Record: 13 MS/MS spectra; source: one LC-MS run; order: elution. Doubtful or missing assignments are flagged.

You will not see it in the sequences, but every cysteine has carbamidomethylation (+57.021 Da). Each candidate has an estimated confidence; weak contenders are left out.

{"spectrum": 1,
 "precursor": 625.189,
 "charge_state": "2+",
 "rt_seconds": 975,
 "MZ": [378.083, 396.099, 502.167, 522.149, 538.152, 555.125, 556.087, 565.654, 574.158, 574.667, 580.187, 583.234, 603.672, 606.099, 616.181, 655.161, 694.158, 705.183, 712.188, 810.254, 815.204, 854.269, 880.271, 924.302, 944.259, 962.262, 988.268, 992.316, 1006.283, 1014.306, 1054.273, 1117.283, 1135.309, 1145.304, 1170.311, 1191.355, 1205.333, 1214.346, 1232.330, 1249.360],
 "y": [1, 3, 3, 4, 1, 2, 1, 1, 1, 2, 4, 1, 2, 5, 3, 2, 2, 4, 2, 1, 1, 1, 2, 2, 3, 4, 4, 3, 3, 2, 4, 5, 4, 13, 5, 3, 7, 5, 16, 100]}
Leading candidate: NEEEVTVCCG with an iron(III) ion in place of three protons (+52.911 Da); the site is not settled
Confidence: 40%
Could also be: anything else, 60%
Peak assignments: 396.10 -> y3; 1006.28 -> y8; 1135.31 -> y9; 854.27 -> b7; 1014.31 -> b8; 988.27 -> y8-H2O; 616.18 -> prec-H2O(2+); 1249.36 -> prec

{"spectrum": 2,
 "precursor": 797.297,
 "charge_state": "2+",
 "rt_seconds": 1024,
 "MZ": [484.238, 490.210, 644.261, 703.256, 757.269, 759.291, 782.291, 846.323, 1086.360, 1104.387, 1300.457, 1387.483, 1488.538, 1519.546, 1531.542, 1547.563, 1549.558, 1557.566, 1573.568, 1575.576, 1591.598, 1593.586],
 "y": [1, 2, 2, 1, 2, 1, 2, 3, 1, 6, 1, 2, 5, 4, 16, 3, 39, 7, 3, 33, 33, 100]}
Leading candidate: unassigned

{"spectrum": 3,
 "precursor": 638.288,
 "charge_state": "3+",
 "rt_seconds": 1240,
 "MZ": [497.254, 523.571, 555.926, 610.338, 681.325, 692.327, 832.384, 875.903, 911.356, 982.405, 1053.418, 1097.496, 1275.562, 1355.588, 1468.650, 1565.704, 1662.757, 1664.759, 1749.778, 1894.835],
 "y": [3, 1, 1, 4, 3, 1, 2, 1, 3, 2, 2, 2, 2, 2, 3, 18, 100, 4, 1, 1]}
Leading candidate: YSPPLEEDDDAALNHAR
Confidence: 99%
Could also be: n/a
Peak assignments: 497.25 -> y4; 610.34 -> y5; 1097.50 -> y10; 1355.59 -> y12; 1468.65 -> y13; 1565.70 -> y14; 1662.76 -> y15; 1749.78 -> y16

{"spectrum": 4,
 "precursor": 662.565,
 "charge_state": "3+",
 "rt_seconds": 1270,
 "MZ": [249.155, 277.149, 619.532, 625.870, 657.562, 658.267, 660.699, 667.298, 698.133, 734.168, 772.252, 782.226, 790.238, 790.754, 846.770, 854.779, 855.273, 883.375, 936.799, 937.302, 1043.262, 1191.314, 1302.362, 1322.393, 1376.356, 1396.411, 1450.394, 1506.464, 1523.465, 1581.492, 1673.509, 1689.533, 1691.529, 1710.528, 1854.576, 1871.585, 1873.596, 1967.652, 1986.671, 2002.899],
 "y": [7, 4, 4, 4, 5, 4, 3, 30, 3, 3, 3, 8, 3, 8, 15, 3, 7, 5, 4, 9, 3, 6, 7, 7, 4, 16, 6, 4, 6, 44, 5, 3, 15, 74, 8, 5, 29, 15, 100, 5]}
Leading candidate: LYEGGAGGDDDSEPGHDEL plus an iron(III) ion in place of three protons (+52.911 Da), site not determined
Confidence: 40%
Could also be: anything else, 60%
Peak assignments: 667.30 -> y6; 1523.47 -> y15; 790.75 -> y16(2+); 855.27 -> y17(2+); 936.80 -> y18(2+); 277.15 -> b2; 1854.58 -> b18; 660.70 -> y12-H2O(2+); 1691.53 -> y17-H2O; 249.16 -> a2

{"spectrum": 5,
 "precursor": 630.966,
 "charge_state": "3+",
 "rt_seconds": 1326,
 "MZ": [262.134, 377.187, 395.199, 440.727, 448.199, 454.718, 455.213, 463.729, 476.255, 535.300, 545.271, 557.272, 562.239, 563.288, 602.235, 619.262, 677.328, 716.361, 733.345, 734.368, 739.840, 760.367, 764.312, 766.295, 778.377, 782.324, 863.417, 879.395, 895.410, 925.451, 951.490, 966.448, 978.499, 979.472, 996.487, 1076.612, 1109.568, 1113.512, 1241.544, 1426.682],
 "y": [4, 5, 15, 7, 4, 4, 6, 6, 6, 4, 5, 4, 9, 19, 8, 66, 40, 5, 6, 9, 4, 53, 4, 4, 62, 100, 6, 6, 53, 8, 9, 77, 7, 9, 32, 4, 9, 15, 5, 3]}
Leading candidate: HASVPANTFAIYGNGEDK
Confidence: 99%
Could also be: n/a
Peak assignments: 262.13 -> y2; 448.20 -> y4; 562.24 -> y5; 619.26 -> y6; 782.32 -> y7; 895.41 -> y8; 966.45 -> y9; 1113.51 -> y10; 395.20 -> b4; 563.29 -> b6; 677.33 -> b7; 778.38 -> b8; 925.45 -> b9; 996.49 -> b10; 1109.57 -> b11; 602.24 -> y6-NH3; 764.31 -> y7-H2O; 739.84 -> y14-H2O(2+); 377.19 -> b4-H2O; 545.27 -> b6-H2O; 760.37 -> b8-H2O; 454.72 -> b9-NH3(2+); 979.47 -> b10-NH3; 1426.68 -> b14-NH3

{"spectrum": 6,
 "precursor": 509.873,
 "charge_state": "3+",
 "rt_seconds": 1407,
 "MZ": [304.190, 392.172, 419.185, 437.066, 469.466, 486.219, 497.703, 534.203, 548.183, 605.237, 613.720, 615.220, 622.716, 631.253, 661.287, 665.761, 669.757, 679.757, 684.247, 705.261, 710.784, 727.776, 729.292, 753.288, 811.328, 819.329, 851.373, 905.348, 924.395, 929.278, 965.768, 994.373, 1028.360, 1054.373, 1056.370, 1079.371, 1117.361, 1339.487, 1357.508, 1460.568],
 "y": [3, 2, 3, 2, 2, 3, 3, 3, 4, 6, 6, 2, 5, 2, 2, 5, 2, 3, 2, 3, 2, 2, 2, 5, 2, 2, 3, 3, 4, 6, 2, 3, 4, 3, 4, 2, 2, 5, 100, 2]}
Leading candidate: unassigned

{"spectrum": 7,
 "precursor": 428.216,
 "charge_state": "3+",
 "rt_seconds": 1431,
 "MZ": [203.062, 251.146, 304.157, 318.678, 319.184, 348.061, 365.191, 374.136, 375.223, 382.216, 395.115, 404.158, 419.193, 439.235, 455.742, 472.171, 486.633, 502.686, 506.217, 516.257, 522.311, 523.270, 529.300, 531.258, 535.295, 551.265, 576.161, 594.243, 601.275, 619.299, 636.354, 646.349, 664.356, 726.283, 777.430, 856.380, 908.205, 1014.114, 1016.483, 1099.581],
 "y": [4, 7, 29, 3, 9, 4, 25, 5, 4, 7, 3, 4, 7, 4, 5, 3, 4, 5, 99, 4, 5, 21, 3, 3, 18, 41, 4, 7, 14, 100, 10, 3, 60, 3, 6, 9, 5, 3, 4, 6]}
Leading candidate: LHNWLLSDER
Confidence: 99%
Could also be: n/a
Peak assignments: 304.16 -> y2; 419.19 -> y3; 506.22 -> y4; 619.30 -> y5; 251.15 -> b2; 365.19 -> b3; 551.27 -> b4; 664.36 -> b5; 777.43 -> b6; 646.35 -> b5-H2O; 523.27 -> a4; 636.35 -> a5

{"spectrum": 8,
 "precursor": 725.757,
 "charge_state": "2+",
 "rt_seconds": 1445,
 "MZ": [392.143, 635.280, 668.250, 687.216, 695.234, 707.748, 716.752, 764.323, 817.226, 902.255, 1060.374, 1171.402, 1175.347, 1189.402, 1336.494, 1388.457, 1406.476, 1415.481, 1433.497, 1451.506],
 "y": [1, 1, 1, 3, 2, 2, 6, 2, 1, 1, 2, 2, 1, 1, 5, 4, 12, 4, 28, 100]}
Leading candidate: DFELEETEEEK + an iron(III) ion in place of three protons (+52.911 Da) (site open)
Confidence: 40%
Could also be: anything else, 60%
Peak assignments: 635.28 -> y5; 764.32 -> y6; 668.25 -> y10(2+); 392.14 -> b3; 1175.35 -> b9; 716.75 -> prec-H2O(2+)

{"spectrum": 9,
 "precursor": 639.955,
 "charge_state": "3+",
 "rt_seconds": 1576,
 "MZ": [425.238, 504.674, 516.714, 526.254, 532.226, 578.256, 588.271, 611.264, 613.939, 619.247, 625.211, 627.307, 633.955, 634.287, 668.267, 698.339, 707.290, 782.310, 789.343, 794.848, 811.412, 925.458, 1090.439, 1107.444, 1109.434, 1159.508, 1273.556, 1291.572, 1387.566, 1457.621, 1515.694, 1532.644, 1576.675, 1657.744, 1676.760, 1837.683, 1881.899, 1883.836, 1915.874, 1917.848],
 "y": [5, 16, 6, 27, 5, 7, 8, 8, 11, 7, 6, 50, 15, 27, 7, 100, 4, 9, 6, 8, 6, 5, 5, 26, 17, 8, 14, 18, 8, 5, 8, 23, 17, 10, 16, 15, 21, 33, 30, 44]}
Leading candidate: ELVTEADPNGGIATYSTR with an aluminium ion in place of three protons (+23.958 Da); the site is not settled
Confidence: 40%
Could also be: anything else, 60%
Peak assignments: 526.25 -> y4; 627.31 -> y5; 698.34 -> y6; 811.41 -> y7; 925.46 -> y9; 1576.68 -> y15; 782.31 -> b7; 1107.44 -> b11; 1291.57 -> b13; 1457.62 -> y14-H2O; 1657.74 -> y16-H2O; 425.24 -> b4-H2O; 1090.44 -> b11-NH3; 1273.56 -> b13-H2O; 633.96 -> prec-H2O(3+); 634.29 -> prec-NH3(3+)

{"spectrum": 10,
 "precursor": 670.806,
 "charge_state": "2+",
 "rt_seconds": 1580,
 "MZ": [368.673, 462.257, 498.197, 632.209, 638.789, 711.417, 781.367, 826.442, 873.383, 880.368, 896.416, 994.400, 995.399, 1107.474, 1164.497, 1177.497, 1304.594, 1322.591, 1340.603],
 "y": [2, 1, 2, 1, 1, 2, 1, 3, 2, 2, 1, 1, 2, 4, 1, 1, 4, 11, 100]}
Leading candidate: HALIIYDDLSK and an iron(III) ion in place of three protons (+52.911 Da), position not fixed by the fragments
Confidence: 40%
Could also be: anything else, 60%
Peak assignments: 711.42 -> b6; 826.44 -> b7; 994.40 -> b8; 1107.47 -> b9; 1340.60 -> prec

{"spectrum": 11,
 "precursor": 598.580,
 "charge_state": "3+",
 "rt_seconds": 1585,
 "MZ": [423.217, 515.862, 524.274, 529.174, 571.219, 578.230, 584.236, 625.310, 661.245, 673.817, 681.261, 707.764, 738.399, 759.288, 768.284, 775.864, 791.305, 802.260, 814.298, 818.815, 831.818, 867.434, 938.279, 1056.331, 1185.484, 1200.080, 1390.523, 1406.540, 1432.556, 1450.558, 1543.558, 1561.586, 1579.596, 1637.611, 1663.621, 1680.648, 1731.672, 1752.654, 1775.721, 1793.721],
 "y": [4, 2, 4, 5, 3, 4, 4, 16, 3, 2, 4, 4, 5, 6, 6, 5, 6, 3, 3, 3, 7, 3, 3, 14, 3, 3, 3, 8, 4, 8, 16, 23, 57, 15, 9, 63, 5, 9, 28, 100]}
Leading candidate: LTEEGASADEITTFEK + an iron(III) ion in place of three protons (+52.911 Da) (site open)
Confidence: 90%
Could also be: n/a
Peak assignments: 423.22 -> y3; 524.27 -> y4; 625.31 -> y5; 738.40 -> y6; 867.43 -> y7; 1450.56 -> y13; 1579.60 -> y14; 1680.65 -> y15; 1056.33 -> b10; 1432.56 -> y13-H2O; 1561.59 -> y14-H2O; 1663.62 -> y15-NH3; 831.82 -> y15-H2O(2+); 1793.72 -> prec

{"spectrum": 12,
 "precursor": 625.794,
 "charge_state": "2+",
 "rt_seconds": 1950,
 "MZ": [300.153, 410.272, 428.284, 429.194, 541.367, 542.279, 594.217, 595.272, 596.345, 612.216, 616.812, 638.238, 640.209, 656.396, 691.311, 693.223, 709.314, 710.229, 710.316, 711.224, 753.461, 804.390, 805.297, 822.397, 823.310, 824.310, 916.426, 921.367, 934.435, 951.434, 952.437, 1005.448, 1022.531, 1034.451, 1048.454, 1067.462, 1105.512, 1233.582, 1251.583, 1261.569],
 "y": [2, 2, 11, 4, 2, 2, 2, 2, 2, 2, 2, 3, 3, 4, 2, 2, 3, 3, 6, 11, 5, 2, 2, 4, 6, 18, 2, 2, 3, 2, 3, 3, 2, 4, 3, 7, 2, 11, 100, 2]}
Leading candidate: ALDEIDIPIAK with an iron(III) ion in place of three protons (+52.911 Da); the site is not settled
Confidence: 90%
Could also be: n/a
Peak assignments: 428.28 -> y4; 541.37 -> y5; 709.31 -> y6; 822.40 -> y7; 951.43 -> y8; 300.15 -> b3; 429.19 -> b4; 542.28 -> b5; 710.23 -> b6; 823.31 -> b7; 410.27 -> y4-H2O; 691.31 -> y6-H2O; 804.39 -> y7-H2O; 1048.45 -> y9-H2O; 805.30 -> b7-H2O

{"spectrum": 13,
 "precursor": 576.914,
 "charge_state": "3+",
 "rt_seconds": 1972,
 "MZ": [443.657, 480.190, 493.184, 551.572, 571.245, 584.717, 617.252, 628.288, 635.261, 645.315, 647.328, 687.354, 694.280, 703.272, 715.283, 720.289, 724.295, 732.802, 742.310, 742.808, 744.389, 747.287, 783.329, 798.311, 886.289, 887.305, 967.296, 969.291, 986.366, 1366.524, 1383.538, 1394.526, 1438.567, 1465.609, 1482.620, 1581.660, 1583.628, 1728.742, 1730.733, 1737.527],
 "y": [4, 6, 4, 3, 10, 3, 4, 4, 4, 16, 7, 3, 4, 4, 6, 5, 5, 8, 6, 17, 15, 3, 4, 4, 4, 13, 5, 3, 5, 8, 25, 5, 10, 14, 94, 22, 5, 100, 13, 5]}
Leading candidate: FVVDGEWVVNDTAPK + an iron(III) ion in place of three protons (+52.911 Da) (site open)
Confidence: 40%
Could also be: anything else, 60%
Peak assignments: 645.32 -> y6; 744.39 -> y7; 1383.54 -> y12; 1482.62 -> y13; 1581.66 -> y14; 886.29 -> b7; 628.29 -> y6-NH3; 1366.52 -> y12-NH3; 1465.61 -> y13-NH3; 732.80 -> y13-H2O(2+); 571.25 -> prec-NH3(3+); 1728.74 -> prec

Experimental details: Sample from Periconia digitata. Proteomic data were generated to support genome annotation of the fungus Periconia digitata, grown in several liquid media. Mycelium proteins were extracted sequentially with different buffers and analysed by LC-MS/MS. The sample: strain: Y3 (CNCM I-4278); material: mycelium. Proteolysis: trypsin. Spectra were acquired on timsTOF Pro.